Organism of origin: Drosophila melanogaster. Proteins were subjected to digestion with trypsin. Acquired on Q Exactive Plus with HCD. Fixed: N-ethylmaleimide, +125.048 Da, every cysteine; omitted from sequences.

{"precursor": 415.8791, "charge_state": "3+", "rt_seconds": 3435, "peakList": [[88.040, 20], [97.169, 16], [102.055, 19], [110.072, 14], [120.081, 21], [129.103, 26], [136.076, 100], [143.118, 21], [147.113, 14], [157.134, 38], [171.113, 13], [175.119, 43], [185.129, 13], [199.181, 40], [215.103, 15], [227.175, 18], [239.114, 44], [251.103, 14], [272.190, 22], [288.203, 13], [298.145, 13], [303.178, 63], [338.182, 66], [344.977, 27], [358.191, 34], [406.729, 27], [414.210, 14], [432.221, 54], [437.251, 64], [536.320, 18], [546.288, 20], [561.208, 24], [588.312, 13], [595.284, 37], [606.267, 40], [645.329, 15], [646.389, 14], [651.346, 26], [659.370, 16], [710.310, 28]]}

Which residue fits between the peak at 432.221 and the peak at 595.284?
The interval measures 163.063 and matches tyrosine (Y), residue mass 163.063.

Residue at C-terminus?
Arginine [R].

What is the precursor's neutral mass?
Result 1244.615 Da; calc: (m/z − 1.00728) × 3.

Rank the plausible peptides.
THVVVDYEQR
Conf.: near certain

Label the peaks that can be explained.
ion	m/z
imm. D	88.040
imm. E	102.055
imm. H	110.072
imm. Y	136.076
y1	175.119
internal VD	215.103
b2	239.114
y4^2	298.145
y2	303.178
b3	338.182
y3-H2O	414.210
y3	432.221
b4	437.251
b5	536.320
y4	595.284
b6	651.346
y5	710.310

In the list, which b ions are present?
b2, b3, b4, b5 and b6.